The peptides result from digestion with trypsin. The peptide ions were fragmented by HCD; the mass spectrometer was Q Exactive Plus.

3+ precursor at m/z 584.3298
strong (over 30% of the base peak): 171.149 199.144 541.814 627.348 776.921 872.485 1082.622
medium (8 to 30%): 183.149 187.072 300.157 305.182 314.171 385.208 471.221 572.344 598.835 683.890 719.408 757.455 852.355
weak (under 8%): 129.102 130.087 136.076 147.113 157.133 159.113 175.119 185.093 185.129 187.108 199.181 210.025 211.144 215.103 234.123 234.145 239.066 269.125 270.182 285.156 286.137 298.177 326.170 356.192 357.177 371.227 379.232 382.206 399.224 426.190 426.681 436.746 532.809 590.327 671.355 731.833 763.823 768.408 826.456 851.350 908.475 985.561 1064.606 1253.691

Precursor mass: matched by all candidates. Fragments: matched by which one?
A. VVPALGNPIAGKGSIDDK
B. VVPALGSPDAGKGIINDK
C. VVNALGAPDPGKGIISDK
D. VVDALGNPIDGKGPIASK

D. Match counts for b and y ions: 4 for A, 4 for B, 4 for C and 22 for D.

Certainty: very high
What each peak is: 147.11 (y1+) | 234.15 (y2+) | 305.18 (y3+) | 572.34 (y6+) | 757.46 (y8+) | 379.23 (y8++) | 872.49 (y9+) | 436.75 (y9++) | 985.56 (y10+) | 1082.62 (y11+) | 541.81 (y11++) | 598.84 (y12++) | 1253.69 (y13+) | 627.35 (y13++) | 683.89 (y14++) | 719.41 (y15++) | 776.92 (y16++) | 826.46 (y17++) | 199.14 (b2+) | 314.17 (b3+) | 385.21 (b4+) | 590.33 (b12++) | 129.10 (y1-H2O+) | 130.09 (y1-NH3+) | 1064.61 (y11-H2O+) | 532.81 (y11-H2O++) | 768.41 (y16-NH3++) | 171.15 (a2+) | 157.13 (int. AL-CO) | 183.15 (int. PI-CO) | 185.13 (int. AL) | 187.07 (int. DA) | 187.11 (int. VD-CO) | 211.14 (int. PI) | 215.10 (int. VD) | 269.13 (int. GNP) | 285.16 (int. LGN) | 286.14 (int. VDA) | 300.16 (int. DAL) | 326.17 (int. PID) | 356.19 (int. ALGN) | 357.18 (int. DALG) | 399.22 (int. VDAL)